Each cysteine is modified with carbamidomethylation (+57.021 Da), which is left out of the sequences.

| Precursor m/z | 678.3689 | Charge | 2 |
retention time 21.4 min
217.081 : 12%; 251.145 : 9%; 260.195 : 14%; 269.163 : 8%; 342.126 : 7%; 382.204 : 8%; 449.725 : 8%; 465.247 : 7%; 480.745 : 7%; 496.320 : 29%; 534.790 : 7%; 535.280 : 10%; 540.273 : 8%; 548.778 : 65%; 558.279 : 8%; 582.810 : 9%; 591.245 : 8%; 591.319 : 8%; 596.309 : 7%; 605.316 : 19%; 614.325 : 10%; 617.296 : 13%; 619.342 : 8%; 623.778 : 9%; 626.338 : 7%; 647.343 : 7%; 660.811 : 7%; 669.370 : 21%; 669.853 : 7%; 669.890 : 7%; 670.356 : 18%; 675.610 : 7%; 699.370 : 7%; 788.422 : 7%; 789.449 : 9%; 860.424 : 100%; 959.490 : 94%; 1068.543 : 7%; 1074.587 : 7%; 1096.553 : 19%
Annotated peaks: {"y2": 260.20, "y4": 496.32, "b7": 860.42, "b8": 959.49, "b9": 1096.55, "b9^2+": 548.78, "b10^2+": 605.32, "y9-17": 1074.59, "y10-17^2+": 619.34, "b5-17": 614.33, "b9-17^2+": 540.27, "b10-18^2+": 596.31, "precursor-18^2+": 669.37, "precursor-17^2+": 669.85, "internal-DVHI": 465.25}
Possible identities:
* TYRPLNDVHIK (fairly confident)
Modifications: none
Calculated monoisotopic mass: 1354.7357 Da
Intensity explained: 66%
Backbone bonds with an ion: 4 of 10
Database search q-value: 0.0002
Protein: Peptidyl-prolyl cis-trans isomerase-like 3 (PPIL3, Q9H2H8)
Position in protein: 140-150
Taxon: Homo sapiens
Observed mass: 1354.723 Da

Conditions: The sample was taken from Homo sapiens. Sample conditions: material: esophagogastric junction tissue. Proteolysis was carried out with trypsin. The peptides were measured on autoflex.